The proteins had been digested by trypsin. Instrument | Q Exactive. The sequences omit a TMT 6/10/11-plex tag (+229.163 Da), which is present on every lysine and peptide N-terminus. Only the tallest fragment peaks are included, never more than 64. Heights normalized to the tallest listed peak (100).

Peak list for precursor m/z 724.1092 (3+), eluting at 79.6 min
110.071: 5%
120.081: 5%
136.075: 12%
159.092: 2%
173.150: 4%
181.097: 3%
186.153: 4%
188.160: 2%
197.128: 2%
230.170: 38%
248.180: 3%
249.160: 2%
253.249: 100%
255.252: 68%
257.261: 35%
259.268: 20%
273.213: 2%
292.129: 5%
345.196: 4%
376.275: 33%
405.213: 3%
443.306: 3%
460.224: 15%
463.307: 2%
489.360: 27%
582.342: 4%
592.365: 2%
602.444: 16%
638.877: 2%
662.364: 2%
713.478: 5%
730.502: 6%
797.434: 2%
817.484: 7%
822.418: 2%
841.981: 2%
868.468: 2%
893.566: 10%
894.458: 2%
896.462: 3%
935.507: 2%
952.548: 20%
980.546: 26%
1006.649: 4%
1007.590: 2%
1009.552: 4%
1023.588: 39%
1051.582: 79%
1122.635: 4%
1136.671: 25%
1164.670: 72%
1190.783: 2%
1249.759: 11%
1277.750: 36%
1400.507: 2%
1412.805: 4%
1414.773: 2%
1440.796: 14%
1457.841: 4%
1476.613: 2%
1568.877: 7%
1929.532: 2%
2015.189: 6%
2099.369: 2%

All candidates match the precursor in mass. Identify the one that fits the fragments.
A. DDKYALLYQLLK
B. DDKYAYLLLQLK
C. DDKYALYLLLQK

Choice A, DDKYALLYQLLK.

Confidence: 0.99
Peak annotations: 136.075 [immonium Y] | 230.170 [whole tag] | 292.129 [int YQ] | 345.196 [b1] | 376.275 [y1] | 405.213 [int LYQ] | 460.224 [b2] | 489.360 [y2] | 592.365 [int KYA] | 602.444 [y3] | 713.478 [y4-NH3] | 730.502 [y4] | 817.484 [b3] | 893.566 [y5] | 952.548 [a4] | 980.546 [b4] | 1006.649 [y6] | 1023.588 [a5] | 1051.582 [b5] | 1136.671 [a6] | 1164.670 [b6] | 1249.759 [a7] | 1277.750 [b7] | 1568.877 [b9]